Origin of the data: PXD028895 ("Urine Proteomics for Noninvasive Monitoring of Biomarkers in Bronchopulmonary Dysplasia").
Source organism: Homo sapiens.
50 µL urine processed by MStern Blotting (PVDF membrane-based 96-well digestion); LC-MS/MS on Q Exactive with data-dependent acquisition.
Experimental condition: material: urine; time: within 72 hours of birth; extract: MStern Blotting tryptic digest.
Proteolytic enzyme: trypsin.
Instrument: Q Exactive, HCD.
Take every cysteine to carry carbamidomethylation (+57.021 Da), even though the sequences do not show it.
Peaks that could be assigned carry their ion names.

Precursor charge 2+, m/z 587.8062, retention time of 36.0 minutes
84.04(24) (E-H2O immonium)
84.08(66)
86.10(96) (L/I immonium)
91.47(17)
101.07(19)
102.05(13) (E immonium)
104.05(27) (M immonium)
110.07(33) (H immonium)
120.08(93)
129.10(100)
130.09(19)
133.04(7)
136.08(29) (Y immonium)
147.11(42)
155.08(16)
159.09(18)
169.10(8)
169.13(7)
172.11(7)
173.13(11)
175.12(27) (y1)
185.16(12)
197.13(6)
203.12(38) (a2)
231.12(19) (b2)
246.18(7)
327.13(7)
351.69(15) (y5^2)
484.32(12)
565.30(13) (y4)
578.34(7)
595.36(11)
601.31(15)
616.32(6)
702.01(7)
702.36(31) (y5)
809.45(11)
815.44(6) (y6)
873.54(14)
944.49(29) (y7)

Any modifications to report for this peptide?
Nope.

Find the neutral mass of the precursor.
The neutral mass is 1173.598 Da, from (m/z − 1.00728) × 2.

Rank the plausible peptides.
- MVELHNLYR - high, 99%

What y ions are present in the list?
y1, y4, y5, y6 and y7.

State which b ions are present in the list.
b2.

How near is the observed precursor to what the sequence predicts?
The calculated m/z comes out at 587.8055, for an error of +1.2 ppm.

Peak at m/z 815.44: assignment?
m/z 815.44 corresponds to y6, i.e. the last 6 residues (LHNLYR), charge 1+.